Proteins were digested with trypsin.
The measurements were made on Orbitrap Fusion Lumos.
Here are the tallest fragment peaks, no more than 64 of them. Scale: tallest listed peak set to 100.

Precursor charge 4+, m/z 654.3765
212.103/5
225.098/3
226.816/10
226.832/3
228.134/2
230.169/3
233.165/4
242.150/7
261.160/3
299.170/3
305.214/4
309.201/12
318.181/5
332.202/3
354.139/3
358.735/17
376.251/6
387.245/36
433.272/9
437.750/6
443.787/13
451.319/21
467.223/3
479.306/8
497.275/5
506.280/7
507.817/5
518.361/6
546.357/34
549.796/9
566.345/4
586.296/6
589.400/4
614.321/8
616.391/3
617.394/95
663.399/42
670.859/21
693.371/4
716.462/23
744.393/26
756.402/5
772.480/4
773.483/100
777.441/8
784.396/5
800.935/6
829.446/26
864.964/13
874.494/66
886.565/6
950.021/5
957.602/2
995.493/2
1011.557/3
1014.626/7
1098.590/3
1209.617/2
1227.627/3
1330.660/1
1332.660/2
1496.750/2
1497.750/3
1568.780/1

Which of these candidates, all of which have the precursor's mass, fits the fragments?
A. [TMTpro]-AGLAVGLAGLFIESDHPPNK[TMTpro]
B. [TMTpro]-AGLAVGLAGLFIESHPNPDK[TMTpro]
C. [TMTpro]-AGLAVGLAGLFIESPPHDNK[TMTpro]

Select B ([TMTpro]-AGLAVGLAGLFIESHPNPDK[TMTpro]).

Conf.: 99%
Assigned peaks: internal PN = 212.10, internal SH = 225.10, internal AVG = 228.13, internal LF-CO = 233.17, internal GLA = 242.15, internal LF = 261.16, internal GLAG = 299.17, whole tag = 305.21, internal GLF = 318.18, y(3)(2+) = 332.20, internal ESH = 354.14, b(1) = 376.25, b(2) = 433.27, y(5)(2+) = 437.75, y(1) = 451.32, internal IESH = 467.22, y(6)-H2O(2+) = 497.28, y(6)(2+) = 506.28, a(3) = 518.36, b(3) = 546.36, y(7)(2+) = 549.80, y(2) = 566.35, a(4) = 589.40, y(8)(2+) = 614.32, b(4) = 617.39, y(3) = 663.40, y(9)(2+) = 670.86, b(5) = 716.46, y(10)(2+) = 744.39, b(6) = 773.48, y(4) = 777.44, y(11)(2+) = 800.94, y(12)(2+) = 829.45, y(13)(2+) = 864.96, y(5) = 874.49, b(7) = 886.57, y(15)(2+) = 950.02, b(8) = 957.60, y(6) = 1011.56, b(9) = 1014.63, y(7) = 1098.59, y(8)-H2O = 1209.62, y(8) = 1227.63